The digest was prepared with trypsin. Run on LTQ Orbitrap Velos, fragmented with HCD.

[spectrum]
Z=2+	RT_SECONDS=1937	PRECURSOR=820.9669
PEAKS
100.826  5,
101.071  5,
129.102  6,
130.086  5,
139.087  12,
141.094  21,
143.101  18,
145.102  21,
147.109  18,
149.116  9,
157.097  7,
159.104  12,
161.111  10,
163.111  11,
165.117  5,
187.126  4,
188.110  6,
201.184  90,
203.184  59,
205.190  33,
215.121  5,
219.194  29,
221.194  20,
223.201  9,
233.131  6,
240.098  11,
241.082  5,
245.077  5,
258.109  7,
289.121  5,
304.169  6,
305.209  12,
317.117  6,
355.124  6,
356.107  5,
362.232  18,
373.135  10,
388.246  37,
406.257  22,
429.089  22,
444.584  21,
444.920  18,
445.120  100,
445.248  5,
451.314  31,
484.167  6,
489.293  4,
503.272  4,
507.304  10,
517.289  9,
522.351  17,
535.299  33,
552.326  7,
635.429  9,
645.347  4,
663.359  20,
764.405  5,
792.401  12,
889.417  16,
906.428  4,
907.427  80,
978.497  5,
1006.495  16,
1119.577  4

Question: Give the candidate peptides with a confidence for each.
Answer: (itraq8)-TEQEDVLAK(itraq8), 99%

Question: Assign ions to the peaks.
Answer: 101.071 imm Q | 305.209 tag ion | 355.124 int QED-H2O | 373.135 int QED | 406.257 b1 | 451.314 y1 | 507.304 a2 | 517.289 b2-H2O | 522.351 y2 | 535.299 b2 | 635.429 y3 | 645.347 b3-H2O | 663.359 b3 | 764.405 a4 | 792.401 b4 | 889.417 b5-H2O | 907.427 b5 | 978.497 a6 | 1006.495 b6 | 1119.577 b7

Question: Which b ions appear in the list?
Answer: b1, b2, b3, b4, b5, b6 and b7.

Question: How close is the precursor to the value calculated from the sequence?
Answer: Theoretical m/z 820.9694; mass error -3.0 ppm.

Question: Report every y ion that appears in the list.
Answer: y1, y2 and y3.

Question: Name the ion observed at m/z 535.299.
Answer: The annotation at m/z 535.299 is b2, which stands for the first 2 residues (TE), charge 1+.